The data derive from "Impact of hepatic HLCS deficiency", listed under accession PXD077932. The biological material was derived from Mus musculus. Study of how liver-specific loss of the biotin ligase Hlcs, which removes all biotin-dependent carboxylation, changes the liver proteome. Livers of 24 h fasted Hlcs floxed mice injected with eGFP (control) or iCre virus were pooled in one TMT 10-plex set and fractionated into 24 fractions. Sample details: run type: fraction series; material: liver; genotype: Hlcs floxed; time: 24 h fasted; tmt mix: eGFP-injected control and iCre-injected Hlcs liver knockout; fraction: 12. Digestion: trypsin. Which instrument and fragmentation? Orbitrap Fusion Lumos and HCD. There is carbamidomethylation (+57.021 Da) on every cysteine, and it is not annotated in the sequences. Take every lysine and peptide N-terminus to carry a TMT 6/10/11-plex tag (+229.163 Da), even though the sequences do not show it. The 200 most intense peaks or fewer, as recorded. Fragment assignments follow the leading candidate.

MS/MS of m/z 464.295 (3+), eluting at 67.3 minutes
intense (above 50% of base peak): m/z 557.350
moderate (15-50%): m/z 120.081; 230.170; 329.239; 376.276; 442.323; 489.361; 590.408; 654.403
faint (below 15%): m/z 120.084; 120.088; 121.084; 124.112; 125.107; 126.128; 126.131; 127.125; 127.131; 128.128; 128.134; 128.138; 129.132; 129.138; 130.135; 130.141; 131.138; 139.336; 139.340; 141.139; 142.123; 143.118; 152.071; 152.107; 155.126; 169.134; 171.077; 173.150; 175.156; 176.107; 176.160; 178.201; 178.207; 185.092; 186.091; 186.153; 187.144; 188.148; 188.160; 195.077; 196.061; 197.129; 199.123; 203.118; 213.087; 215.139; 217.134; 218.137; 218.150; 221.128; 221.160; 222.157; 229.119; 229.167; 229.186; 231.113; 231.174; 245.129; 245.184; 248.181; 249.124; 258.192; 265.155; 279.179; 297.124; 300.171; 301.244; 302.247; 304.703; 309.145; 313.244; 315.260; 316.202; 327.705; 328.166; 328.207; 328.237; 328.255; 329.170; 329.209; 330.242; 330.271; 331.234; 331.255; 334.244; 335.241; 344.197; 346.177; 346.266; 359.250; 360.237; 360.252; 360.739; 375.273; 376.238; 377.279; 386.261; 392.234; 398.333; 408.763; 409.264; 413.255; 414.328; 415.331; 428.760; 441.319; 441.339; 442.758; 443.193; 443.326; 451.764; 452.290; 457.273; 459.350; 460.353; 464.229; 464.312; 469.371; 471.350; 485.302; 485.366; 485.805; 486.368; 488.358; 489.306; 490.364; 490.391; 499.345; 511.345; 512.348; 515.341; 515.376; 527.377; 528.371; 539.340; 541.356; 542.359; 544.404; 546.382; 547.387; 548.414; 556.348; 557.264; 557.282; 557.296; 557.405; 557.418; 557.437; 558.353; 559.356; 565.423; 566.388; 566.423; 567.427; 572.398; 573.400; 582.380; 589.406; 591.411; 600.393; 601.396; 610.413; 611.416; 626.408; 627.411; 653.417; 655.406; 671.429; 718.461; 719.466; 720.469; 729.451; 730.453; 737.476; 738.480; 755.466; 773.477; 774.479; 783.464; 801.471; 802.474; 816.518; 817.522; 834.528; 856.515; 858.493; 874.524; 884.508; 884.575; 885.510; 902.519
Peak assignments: y1 376.276, y2 489.361, y2^2 245.184, y3 590.408, y4 737.476, y5 834.528, b1 329.239, b2 442.323, b3 557.350, b4 654.403, b5 801.471, b6 902.519, y1-17 359.250, y2-18 471.350, y3-18 572.398, y4-18 719.466, y4-18^2 360.237, y5-18 816.518, y5-18^2 408.763, b3-18 539.340, b5-18 783.464, b6-18 884.508, a1 301.244, a2 414.328, a4 626.408, a5 773.477, a6 874.524, int DP-28 185.092, int TI-28 187.144, int TI-18 197.129, int DP 213.087, int TI 215.139, int PF-28 217.134, int FT-28 221.128, int LD 229.119, int FT-18 231.113, int PF 245.129, int FT 249.124, int PFT-18 328.166, int PFT 346.177, F immonium 120.081, tag ion 230.170, reporter 126.128, reporter 126.131, reporter 127.125, reporter 127.131, reporter 128.128, reporter 128.134, reporter 128.138, reporter 129.132, reporter 129.138, reporter 130.135, reporter 130.141, reporter 131.138, F immonium isotope 121.084, int TI-28 isotope 188.148, int PF-28 isotope 218.137, tag ion isotope 231.174, a1 isotope 302.247, b1 isotope 330.242, y1-17 isotope 360.252, y4-18^2 isotope 360.739, y1 isotope 377.279, y5-18^2 isotope 409.264, a2 isotope 415.331, b2 isotope 443.326, y2 isotope 490.364, y3-18 isotope 573.400, y3 isotope 591.411, a4 isotope 627.411, b4 isotope 655.406, y4-18 isotope 720.469, y4 isotope 738.480, a5 isotope 774.479, b5 isotope 802.474, y5-18 isotope 817.522, b6-18 isotope 885.510
Call: VLDPFTIK
ID confidence: probable
Alternatives: none
Modifications: only the fixed ones
Molecular formula: C61[13C]8H113N11[15N]2O16
Calculated mass: 1389.8637 Da
Intensity explained: 85%